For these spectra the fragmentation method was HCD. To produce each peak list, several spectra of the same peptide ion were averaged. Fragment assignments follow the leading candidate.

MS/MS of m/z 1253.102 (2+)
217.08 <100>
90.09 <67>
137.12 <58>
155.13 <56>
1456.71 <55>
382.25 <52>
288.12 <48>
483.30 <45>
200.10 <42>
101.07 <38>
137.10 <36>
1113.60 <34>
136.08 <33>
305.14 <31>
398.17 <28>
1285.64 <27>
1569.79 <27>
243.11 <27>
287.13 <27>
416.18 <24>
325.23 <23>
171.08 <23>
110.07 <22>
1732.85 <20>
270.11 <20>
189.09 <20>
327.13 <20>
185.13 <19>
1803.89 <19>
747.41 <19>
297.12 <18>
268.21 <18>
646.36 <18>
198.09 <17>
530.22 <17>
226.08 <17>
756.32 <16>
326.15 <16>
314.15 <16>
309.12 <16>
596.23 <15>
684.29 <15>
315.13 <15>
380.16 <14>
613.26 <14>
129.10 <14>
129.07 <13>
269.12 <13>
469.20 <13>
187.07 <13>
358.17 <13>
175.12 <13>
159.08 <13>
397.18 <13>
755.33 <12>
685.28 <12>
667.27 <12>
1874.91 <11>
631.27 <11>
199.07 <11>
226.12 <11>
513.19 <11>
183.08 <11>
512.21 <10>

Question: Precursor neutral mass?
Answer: 2504.189 Da, i.e. (m/z − 1.00728) × 2.

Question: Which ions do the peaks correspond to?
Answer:
Q immonium	101.07
Y immonium	136.08
y1-H2O+	137.12
y1+	155.13
internal TG	159.08
internal DA	187.07
a2+	189.09
b2-H2O+	199.07
internal AQ	200.10
b2+	217.08
internal QN	243.11
y2+	268.21
internal NTA-H2O	269.12
b3-H2O+	270.11
internal NTA	287.13
b3+	288.12
internal AQN	314.15
internal DAQ	315.13
y3+	325.23
internal NTAA	358.17
y4+	382.25
b4-H2O+	398.17
b4+	416.18
y5+	483.30
b5-H2O+	512.21
b5-NH3+	513.19
b5+	530.22
b6-H2O+	613.26
b6+	631.27
y6+	646.36
b7-H2O+	684.29
b7-NH3+	685.28
y7+	747.41
b8-H2O+	755.33
b8-NH3+	756.32
y10+	1113.60
y12+	1285.64
y14+	1456.71
y15+	1569.79
y16+	1732.85
y17+	1803.89

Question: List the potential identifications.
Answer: TDAQNTAAYIGNGDR[+10.0083]AETYTGGLK[+8.0142]
Confidence in the match: near certain, 99%